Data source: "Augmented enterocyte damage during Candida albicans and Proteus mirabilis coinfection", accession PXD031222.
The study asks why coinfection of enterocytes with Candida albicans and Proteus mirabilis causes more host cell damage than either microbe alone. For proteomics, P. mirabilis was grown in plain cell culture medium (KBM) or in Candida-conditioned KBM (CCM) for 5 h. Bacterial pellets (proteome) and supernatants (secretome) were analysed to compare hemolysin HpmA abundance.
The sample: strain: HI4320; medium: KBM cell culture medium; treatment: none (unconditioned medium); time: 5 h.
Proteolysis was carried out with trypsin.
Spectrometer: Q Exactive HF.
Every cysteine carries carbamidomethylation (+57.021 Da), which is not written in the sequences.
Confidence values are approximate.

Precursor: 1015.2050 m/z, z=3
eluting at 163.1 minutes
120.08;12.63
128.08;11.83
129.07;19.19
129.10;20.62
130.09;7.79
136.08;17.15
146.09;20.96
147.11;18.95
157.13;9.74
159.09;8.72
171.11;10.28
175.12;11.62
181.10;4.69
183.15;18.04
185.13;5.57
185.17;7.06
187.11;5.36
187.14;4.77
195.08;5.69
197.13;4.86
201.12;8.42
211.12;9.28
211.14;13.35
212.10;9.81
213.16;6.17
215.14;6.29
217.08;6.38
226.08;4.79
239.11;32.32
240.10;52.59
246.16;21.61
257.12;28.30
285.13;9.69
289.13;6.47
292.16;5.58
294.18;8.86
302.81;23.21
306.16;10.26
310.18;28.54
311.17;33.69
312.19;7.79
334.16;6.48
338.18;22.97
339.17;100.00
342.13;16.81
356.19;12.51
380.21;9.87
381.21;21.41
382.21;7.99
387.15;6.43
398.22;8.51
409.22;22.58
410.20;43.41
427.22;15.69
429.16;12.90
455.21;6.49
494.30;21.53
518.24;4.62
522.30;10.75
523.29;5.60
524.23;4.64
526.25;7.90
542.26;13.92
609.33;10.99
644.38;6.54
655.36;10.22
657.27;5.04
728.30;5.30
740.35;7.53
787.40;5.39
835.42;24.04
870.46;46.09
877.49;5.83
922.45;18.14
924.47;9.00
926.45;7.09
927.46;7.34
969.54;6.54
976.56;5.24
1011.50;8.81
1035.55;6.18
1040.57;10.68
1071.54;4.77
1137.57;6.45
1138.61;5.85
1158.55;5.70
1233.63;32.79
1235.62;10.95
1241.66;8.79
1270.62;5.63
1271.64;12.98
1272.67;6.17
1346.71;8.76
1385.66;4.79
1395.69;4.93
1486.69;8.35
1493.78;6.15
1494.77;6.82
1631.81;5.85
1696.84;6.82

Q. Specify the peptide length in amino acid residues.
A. It contains 28 residues.

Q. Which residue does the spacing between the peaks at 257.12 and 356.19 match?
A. The observed gap, 99.07, agrees with the residue mass of valine (V), 99.07.

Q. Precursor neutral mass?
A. The expression (m/z − 1.00728) × 3 evaluates to 3042.593 Da.

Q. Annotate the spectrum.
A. 147.11 (y1) | 310.18 (y2) | 381.21 (y3) | 494.30 (y4) | 609.33 (y5) | 835.42 (y7) | 922.45 (y8) | 1035.55 (y9) | 1233.63 (y11) | 1346.71 (y12) | 1493.78 (y13) | 257.12 (b2) | 356.19 (b3) | 427.22 (b4) | 129.10 (y1-H2O) | 130.09 (y1-NH3) | 292.16 (y2-H2O) | 239.11 (b2-H2O) | 240.10 (b2-NH3) | 338.18 (b3-H2O) | 339.17 (b3-NH3) | 409.22 (b4-H2O) | 410.20 (b4-NH3) | 522.30 (b5-H2O) | 523.29 (b5-NH3) | 926.45 (b9-H2O) | 1138.61 (b11-H2O) | 157.13 (internal AI-CO) | 171.11 (internal VA) | 183.15 (internal LP-CO) | 185.13 (internal AI) | 185.17 (internal LV-CO) | 187.11 (internal VS) | 187.14 (internal TL-CO) | 197.13 (internal TL-H2O) | 201.12 (internal IS) | 211.14 (internal LP) | 213.16 (internal LV) | 215.14 (internal TL) | 217.08 (internal TD) | 285.13 (internal HF) | 294.18 (internal LPT-H2O) | 312.19 (internal LPT) | 342.13 (internal PED) | 398.22 (internal IHF) | 429.16 (internal SPED) | 455.21 (internal PEDL) | 526.25 (internal PEDLA) | 120.08 (imm(F)) | 136.08 (imm(Y)) | 927.46 (b9-H2O+i)

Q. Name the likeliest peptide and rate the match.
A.
1. QQVAISTDTLVSGIHFLPTISPEDLAYK | high
Likely interfering peptide: WFPLTDDDAVPEGLLDAR, 2+, precursor 1015.50. Ions: 175.12 (y1) | 246.16 (y2) | 870.46 (y8) | 969.54 (y9) | 1040.57 (y10) | 1270.62 (y12) | 1385.66 (y13) | 1486.69 (y14) | 1696.84 (y16)